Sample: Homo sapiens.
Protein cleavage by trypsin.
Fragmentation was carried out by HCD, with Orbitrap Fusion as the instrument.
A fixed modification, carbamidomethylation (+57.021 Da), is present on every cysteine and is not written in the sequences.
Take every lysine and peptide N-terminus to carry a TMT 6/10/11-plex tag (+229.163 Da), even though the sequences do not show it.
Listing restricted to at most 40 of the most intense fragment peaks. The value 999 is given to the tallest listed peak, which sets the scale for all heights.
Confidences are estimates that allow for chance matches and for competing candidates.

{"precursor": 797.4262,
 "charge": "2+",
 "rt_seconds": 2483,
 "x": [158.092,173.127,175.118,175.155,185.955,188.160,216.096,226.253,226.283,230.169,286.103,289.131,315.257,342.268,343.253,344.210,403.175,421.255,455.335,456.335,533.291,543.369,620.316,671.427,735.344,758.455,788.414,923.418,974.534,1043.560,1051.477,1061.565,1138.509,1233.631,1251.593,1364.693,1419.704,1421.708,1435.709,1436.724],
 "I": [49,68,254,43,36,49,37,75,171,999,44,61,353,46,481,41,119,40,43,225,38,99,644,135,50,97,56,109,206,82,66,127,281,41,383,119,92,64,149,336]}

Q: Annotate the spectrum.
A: 158.09 [y(1)-NH3], 175.12 [y(1)], 216.10 [int(SQ)], 230.17 [intact tag], 289.13 [y(2)-NH3], 315.26 [a(1)], 343.25 [b(1)], 403.18 [y(3)-NH3], 456.34 [b(2)], 543.37 [b(3)], 620.32 [y(5)], 671.43 [b(4)], 735.34 [y(6)], 758.46 [b(5)], 788.41 [prec-H2O²⁺], 923.42 [y(8)], 974.53 [b(7)], 1043.56 [b(8)-H2O], 1051.48 [y(9)], 1061.57 [b(8)], 1138.51 [y(10)], 1251.59 [y(11)]

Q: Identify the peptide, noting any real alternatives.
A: ILSQSTDSLNMR - 99%

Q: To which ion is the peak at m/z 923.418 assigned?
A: The ion observed at m/z 923.418 is y(8). It represents the last 8 residues (STDSLNMR), charge 1+.

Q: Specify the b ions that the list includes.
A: b1, b2, b3, b4, b5, b7 and b8.